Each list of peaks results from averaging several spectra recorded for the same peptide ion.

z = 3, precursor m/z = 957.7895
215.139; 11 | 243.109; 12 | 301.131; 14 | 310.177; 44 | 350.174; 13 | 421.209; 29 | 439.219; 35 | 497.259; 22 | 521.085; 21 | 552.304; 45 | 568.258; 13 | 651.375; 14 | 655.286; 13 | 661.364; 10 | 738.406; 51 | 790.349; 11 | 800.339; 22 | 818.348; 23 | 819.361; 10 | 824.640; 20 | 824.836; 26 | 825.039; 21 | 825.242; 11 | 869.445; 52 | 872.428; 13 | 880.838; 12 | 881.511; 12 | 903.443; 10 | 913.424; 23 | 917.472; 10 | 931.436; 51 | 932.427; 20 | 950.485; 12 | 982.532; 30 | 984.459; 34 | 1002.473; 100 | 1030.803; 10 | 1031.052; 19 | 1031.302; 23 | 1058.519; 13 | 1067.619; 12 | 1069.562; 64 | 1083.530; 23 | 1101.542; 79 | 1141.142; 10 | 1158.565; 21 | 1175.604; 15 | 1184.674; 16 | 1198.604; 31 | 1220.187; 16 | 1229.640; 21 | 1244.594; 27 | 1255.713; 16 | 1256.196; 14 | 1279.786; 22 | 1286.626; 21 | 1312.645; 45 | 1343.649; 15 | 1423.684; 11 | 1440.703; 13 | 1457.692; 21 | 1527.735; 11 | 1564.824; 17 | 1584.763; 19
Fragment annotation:
mz,ion
310.177,y2
439.219,y3
552.304,y4
651.375,y5
738.406,y6
869.445,y7
982.532,y8
1069.562,y9
1198.604,y10
568.258,b5
655.286,b6
818.348,b7
931.436,b8
1002.473,b9
1101.542,b10
1158.565,b11
1286.626,b12
1343.649,b13
421.209,y3-H2O
1423.684,y12-H2O
800.339,b7-H2O
913.424,b8-H2O
984.459,b9-H2O
1083.530,b10-H2O
215.139,a2
790.349,a7
903.443,a8
243.109,internal-GQG
819.361,b7 M+1
932.427,b8 M+1
Peptide: ELGMHSYLAVGQGSQN(deam)ESLMSVIEYK [leaning] / ELGMHSYLAVGQ(deam)GSQNESLMSVIEYK [doubtful] / ELGMHSYLAVGQGSQ(deam)NESLMSVIEYK [doubtful]
The site of the modification is ambiguous.

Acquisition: Biological source: Escherichia coli. These are HCD spectra.